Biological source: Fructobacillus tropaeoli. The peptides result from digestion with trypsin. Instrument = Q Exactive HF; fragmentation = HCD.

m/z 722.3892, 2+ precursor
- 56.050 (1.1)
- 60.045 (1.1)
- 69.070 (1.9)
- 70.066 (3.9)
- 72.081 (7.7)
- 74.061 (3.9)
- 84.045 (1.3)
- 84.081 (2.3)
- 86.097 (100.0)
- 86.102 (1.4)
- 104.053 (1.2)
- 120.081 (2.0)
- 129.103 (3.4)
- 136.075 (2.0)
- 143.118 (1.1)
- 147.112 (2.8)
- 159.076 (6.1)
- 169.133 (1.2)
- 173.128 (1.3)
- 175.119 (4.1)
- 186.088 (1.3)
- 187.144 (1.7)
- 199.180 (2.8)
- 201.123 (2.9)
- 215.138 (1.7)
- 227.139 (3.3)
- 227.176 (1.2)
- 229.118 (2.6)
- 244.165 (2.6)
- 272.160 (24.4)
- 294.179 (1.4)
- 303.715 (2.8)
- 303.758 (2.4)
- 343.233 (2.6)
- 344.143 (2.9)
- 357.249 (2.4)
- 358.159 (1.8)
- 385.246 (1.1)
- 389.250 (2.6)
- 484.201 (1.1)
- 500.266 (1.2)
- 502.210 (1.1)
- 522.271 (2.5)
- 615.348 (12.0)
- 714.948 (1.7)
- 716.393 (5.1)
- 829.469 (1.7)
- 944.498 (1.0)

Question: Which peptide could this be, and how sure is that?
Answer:
1) TGIIDDLTPETIR, 99%

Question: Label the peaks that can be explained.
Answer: 70.066 is Imm-P, 74.061 is a1+, 84.045 is Imm-E-H2O, 86.097 is Imm-L/I, 159.076 is b2+, 175.119 is y1+, 187.144 is internal-LT-CO, 199.180 is internal-II-CO, 201.123 is internal-ID-CO, 215.138 is internal-LT, 227.176 is internal-II, 229.118 is internal-ID, 244.165 is a3+, 272.160 is b3+, 344.143 is internal-IDD, 357.249 is a4+, 385.246 is b4+, 389.250 is y3+, 500.266 is b5+, 615.348 is y5+, 716.393 is y6+, 829.469 is y7+, 944.498 is y8+